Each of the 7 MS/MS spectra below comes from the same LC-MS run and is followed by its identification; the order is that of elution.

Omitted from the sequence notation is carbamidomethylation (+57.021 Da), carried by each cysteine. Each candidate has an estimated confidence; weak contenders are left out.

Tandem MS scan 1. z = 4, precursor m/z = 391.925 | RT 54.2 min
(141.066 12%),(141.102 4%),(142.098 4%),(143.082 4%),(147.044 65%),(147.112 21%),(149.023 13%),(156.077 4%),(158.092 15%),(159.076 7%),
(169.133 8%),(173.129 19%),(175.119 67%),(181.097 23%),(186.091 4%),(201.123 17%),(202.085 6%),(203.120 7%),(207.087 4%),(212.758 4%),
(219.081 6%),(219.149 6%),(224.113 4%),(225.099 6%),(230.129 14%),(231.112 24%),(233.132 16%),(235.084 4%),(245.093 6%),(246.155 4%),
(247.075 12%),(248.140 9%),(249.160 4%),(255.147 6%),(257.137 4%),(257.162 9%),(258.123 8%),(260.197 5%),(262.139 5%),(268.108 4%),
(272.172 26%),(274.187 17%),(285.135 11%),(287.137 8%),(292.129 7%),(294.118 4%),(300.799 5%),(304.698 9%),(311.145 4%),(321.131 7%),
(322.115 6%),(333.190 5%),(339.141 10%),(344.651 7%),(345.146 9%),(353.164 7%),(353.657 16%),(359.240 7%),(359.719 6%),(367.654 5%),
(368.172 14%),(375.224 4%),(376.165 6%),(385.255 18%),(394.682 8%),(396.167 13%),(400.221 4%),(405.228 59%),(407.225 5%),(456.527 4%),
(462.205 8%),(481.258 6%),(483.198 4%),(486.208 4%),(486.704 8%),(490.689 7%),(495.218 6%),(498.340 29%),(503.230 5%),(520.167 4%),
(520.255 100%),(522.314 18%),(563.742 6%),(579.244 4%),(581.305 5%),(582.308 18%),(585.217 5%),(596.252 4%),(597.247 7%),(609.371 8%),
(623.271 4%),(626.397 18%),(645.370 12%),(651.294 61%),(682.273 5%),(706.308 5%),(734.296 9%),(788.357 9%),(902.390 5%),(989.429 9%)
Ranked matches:
1. YQFHSNHMDMVR 99%
What each peak is: y1-NH3 = 158.09; y1 = 175.12; y3 2+ = 203.12; y2-NH3 = 257.16; y2 = 274.19; b2 = 292.13; int(HSN-H2O) = 321.13; int(HSN) = 339.14; y9 3+ = 376.17; y6 2+ = 394.68; y3 = 405.23; y8-H2O 2+ = 486.21; y8-NH3 2+ = 486.70; y8 2+ = 495.22; y4-NH3 = 503.23; y4 = 520.26; y9 2+ = 563.74; y5 = 651.29; y6 = 788.36; y7 = 902.39; y8 = 989.43
Likely interfering peptide: GTQLLPR/2 at m/z 392.74, with b2 = 159.08; y2 = 272.17; b3 = 287.14; y3 = 385.26; b4 = 400.22; y4 = 498.34; y5 = 626.40

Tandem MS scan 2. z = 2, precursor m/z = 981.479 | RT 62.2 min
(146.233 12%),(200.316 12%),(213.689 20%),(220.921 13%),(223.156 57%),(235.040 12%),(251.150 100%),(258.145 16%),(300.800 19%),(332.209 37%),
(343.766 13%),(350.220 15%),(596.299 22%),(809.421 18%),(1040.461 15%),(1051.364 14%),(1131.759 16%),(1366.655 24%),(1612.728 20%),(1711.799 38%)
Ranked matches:
1. HLVCSSGGNAGIAAAYSAQK 90%
What each peak is: a2 = 223.16; b2 = 251.15; y2-NH3 = 258.15; b3-H2O = 332.21; b3 = 350.22; y5 = 596.30; y8 = 809.42; b11 = 1040.46; b15 = 1366.66; y17 = 1612.73; y18 = 1711.80

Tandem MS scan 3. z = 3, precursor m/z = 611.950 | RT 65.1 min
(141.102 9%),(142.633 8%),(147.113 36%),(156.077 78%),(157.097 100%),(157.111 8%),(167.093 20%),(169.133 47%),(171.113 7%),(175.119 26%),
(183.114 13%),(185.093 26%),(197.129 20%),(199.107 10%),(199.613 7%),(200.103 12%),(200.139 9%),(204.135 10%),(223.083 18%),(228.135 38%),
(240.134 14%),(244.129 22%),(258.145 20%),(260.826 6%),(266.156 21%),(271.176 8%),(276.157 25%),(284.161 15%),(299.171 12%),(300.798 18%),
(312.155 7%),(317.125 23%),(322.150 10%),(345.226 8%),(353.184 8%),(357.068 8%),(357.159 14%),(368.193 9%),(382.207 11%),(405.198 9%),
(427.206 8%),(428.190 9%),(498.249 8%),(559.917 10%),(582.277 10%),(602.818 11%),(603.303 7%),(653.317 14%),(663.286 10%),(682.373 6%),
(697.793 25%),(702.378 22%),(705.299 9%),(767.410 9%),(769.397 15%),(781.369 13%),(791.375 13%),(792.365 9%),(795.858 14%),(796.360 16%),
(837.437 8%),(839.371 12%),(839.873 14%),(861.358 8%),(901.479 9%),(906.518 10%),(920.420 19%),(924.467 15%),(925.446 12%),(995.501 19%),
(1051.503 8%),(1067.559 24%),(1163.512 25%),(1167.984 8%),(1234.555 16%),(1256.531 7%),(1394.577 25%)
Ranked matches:
1. GVSPVCAGWEKEEEEK 99%
What each peak is: y1 = 147.11; b2 = 157.10; b3 = 244.13; y2-H2O = 258.15; y2 = 276.16; int(VSP) = 284.16; int(PVC) = 357.16; y3 = 405.20; y14 3+ = 559.92; b6-H2O = 582.28; y5 = 663.29; y11 2+ = 697.79; y6 = 791.38; y13 2+ = 795.86; y13 2+ isotope = 796.36; y14 2+ = 839.37; y14 2+ isotope = 839.87; y7 = 920.42; y9 = 1163.51; y10 = 1234.56; y11 = 1394.58

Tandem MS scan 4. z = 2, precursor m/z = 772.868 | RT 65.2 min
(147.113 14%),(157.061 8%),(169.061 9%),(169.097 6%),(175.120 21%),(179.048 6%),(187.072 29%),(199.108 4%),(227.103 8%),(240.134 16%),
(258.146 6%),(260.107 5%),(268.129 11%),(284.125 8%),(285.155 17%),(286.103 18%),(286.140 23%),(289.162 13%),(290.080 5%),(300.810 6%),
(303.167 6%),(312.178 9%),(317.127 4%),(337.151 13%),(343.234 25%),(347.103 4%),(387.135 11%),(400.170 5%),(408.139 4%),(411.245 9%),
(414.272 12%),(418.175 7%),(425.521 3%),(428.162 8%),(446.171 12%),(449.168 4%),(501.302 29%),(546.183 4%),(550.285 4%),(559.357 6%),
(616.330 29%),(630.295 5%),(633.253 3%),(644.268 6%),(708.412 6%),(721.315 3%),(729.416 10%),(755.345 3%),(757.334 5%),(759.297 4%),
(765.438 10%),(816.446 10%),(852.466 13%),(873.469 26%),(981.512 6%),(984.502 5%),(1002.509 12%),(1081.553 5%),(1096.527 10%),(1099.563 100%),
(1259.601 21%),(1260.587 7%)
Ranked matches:
1. EGVCPEGSIDSAPVK 99%
What each peak is: y1 = 147.11; b2-H2O = 169.06; int(AP) = 169.10; b2 = 187.07; int(PE-CO) = 199.11; int(PE) = 227.10; a3 = 258.15; int(VC) = 260.11; b3-H2O = 268.13; int(PEG) = 284.13; b3 = 286.14; int(GVC) = 317.13; y3 = 343.23; int(CPE) = 387.14; y4 = 414.27; a4 = 418.18; b4-H2O = 428.16; b4 = 446.17; y5 = 501.30; y11 2+ = 550.29; y6 = 616.33; y12 2+ = 630.30; y7 = 729.42; y8 = 816.45; y9 = 873.47; y10-H2O = 984.50; y10 = 1002.51; y11-H2O = 1081.55; y11 = 1099.56; y12 = 1259.60

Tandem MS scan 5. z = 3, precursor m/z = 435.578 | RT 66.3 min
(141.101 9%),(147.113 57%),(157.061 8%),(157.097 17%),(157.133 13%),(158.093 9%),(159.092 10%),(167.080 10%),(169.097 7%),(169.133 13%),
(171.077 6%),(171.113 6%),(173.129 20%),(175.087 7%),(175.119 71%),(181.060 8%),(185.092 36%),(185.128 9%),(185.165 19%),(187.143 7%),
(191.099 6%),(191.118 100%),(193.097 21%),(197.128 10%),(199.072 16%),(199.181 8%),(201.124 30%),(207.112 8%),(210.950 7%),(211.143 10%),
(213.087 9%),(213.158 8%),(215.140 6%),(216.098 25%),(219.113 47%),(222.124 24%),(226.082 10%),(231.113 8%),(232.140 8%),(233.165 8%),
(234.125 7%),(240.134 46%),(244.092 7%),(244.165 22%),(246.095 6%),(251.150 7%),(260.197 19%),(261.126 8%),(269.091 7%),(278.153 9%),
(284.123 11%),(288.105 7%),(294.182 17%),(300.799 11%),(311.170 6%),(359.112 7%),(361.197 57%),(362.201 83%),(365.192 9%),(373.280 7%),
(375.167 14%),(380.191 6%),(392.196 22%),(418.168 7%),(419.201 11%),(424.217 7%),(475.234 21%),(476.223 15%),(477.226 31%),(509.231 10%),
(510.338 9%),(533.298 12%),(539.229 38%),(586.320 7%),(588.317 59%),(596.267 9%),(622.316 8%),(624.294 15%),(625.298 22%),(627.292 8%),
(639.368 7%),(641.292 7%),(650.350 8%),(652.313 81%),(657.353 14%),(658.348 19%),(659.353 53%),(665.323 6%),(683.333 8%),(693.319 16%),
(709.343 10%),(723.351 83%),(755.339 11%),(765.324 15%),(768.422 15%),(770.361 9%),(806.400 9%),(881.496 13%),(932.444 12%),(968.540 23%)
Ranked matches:
1. (pyro)-QKPSLEEHIIK 90%
What each peak is: y1 = 147.11; b3 2+ = 169.10; y3 2+ = 187.14; b2-H2O = 222.12; b2 = 240.13; y2 = 260.20; y3 = 373.28; b4 = 424.22; y4 = 510.34; y9 2+ = 533.30; y6 = 768.42; y7 = 881.50; b8 = 932.44; y8 = 968.54

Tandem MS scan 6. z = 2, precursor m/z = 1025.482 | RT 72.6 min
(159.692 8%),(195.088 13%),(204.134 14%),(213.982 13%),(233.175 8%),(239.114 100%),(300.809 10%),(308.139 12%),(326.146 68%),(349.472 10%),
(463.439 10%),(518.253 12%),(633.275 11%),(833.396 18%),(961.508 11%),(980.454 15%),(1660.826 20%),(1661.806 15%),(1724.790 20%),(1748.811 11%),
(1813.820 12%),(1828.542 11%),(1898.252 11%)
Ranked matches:
1. THSPQTSAM(ox)LFTVDNEAGK 90%
What each peak is: y2 = 204.13; b2 = 239.11; b3-H2O = 308.14; b3 = 326.15; y5 = 518.25; y6 = 633.28; y8 = 833.40; y9 = 980.45; y16 = 1724.79

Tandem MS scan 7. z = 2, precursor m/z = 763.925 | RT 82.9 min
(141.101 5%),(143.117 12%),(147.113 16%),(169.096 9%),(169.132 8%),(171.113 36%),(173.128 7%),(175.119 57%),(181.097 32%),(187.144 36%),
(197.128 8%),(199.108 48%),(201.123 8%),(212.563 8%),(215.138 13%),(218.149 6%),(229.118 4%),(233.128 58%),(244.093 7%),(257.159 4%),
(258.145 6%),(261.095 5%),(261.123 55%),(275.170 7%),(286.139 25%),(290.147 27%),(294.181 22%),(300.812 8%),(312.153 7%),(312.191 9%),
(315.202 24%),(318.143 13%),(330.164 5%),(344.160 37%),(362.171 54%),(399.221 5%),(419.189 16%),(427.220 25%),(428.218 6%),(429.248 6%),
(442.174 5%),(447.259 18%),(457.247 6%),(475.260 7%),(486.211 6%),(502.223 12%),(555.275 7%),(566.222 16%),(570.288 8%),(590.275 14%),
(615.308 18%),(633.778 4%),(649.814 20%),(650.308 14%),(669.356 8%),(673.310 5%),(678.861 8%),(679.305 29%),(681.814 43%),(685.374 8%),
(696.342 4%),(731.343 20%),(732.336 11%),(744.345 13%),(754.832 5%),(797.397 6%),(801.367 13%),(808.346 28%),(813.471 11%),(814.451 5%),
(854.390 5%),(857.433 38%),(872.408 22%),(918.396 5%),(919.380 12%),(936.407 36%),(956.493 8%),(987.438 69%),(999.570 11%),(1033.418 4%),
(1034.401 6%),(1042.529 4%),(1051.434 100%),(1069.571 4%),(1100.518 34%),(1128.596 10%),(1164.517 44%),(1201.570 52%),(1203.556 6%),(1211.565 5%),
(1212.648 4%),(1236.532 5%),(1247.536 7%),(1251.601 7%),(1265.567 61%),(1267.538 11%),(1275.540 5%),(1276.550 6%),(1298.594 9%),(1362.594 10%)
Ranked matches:
1. AVDLESVKEQLPAK 90%
What each peak is: a2 = 143.12; y1 = 147.11; b2 = 171.11; y2-NH3 = 201.12; y2 = 218.15; a3 = 258.15; b3 = 286.14; y3 = 315.20; b4 = 399.22; b6 = 615.31; y12 2+ = 678.86; y7 = 813.47; y9 = 999.57; b11 = 1212.65
Likely interfering peptide: YPTIDQELM(ox)EDR/2 at m/z 763.34, with y1 = 175.12; b2 = 261.12; y2 = 290.15; b3 = 362.17; y3 = 419.19; y4 = 566.22; y5 = 679.31; y6 = 808.35; y7 = 936.41; y8 = 1051.43; y9 = 1164.52; y10 = 1265.57

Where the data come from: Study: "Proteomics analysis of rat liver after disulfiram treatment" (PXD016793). The sample derives from Rattus norvegicus. Experimental condition: strain: Sprague-Dawley; material: liver; treatment: disulfiram; dose: 100 mg/kg body weight; medium: standard diet; time: 12 weeks. Enzymatic digestion was performed using trypsin. Mass spectrometer Q Exactive, fragmentation HCD.